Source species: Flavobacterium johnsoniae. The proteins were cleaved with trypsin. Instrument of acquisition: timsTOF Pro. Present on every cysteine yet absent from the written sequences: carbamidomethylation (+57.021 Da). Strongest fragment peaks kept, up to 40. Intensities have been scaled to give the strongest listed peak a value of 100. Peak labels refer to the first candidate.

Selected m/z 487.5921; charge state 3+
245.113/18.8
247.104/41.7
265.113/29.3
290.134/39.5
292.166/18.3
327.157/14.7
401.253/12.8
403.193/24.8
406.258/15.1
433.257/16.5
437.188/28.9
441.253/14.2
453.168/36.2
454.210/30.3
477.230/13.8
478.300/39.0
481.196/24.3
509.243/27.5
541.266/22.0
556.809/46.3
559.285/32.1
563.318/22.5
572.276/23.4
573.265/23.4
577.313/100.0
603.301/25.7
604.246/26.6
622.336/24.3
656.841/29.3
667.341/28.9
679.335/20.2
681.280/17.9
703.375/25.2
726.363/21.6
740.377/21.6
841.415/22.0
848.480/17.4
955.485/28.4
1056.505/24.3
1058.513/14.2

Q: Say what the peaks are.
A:
577.313: y4+
603.301: b5-NH3+
703.375: b6-H2O+
740.377: y5+
841.415: y6+
955.485: y7+
1056.505: y8+

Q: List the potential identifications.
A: IKYTNTYMWLK
Assignment confidence: 0.99

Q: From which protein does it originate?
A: Gliding motility protein RemB (BKM63_09280, A0A1J7BT15), residues 399 to 409; it is shared, with other genes numbering 1.

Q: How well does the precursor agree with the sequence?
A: Error +0.8 ppm vs. calculated m/z 487.5917.

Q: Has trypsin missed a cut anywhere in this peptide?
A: 1 left uncut: after K2.

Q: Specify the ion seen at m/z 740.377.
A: m/z 740.377 = y5+; the last 5 residues (YMWLK), charge 1+.